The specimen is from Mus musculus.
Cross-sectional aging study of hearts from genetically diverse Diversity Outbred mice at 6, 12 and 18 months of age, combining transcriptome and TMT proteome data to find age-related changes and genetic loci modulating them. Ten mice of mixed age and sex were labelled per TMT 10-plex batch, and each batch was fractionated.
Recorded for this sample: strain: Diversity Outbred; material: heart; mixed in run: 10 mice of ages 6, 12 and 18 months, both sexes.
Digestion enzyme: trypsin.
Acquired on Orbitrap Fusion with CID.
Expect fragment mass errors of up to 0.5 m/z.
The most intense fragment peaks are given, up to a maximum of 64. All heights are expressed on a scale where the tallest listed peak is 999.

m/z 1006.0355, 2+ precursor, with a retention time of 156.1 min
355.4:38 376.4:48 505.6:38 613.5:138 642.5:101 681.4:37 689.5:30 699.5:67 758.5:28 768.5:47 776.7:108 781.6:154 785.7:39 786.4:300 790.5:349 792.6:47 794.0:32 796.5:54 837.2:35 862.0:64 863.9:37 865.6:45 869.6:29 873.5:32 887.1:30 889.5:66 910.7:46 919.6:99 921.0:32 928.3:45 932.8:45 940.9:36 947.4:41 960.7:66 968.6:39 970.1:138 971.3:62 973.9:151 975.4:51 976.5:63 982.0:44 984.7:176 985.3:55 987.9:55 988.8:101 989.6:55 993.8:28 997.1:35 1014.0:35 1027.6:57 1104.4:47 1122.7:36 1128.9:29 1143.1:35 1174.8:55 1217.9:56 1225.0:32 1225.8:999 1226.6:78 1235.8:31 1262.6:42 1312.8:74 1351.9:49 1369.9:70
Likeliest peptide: [Acetyl]-MEEPLGSPPAALSALEK[TMT6plex] (prob. 99%)
Mods: acetylation on the N-terminus and a TMT 6/10/11-plex tag on K17
Chemical formula: C86[13C]4H148N19[15N]O29S
Error: +0.9 ppm
Backbone bonds with an ion: 10 of 16
Organism: Mus musculus
Observed mass: 2010.056 Da
Residues the ladder does not order: P4-L5, P8-A10, A14-E16
Annotated peaks: 376.4 is y1, 613.5 is y10++, 642.5 is b5, 681.4 is b6-H2O, 689.5 is y4, 699.5 is b6, 768.5 is b7-H2O, 776.7 is y5, 781.6 is y14-H2O++, 786.4 is b7, 790.5 is y14++, 865.6 is b8-H2O, 889.5 is y6, 919.6 is y16++, 960.7 is y7, 1122.7 is b11, 1225.8 is y10, 1226.6 is y10 M+1, 1235.8 is b12, 1312.8 is y11, 1351.9 is y12-H2O, 1369.9 is y12